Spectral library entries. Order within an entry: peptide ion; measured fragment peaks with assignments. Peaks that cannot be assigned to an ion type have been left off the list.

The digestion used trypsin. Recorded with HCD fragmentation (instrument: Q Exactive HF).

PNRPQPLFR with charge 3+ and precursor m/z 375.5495
mz=112.087, y=47, ann=immonium R-NH3
mz=120.081, y=1000, ann=immonium F
mz=158.093, y=94, ann=y_1-NH3
mz=175.119, y=578, ann=y_1
mz=212.105, y=39, ann=b_2
mz=266.668, y=40, ann=y_4^2
mz=297.161, y=77, ann=b_5^2
mz=322.187, y=114, ann=y_2
mz=368.204, y=43, ann=b_3
mz=435.270, y=76, ann=y_3
mz=457.275, y=58, ann=y_7^2
mz=496.263, y=77, ann=internal NRPQ
mz=505.781, y=168, ann=y_8-NH3^2
mz=514.295, y=674, ann=y_8^2
mz=565.318, y=32, ann=a_5
mz=593.324, y=66, ann=b_5
mz=643.356, y=48, ann=y_5-NH3
mz=757.435, y=130, ann=y_6
Certainty: 99%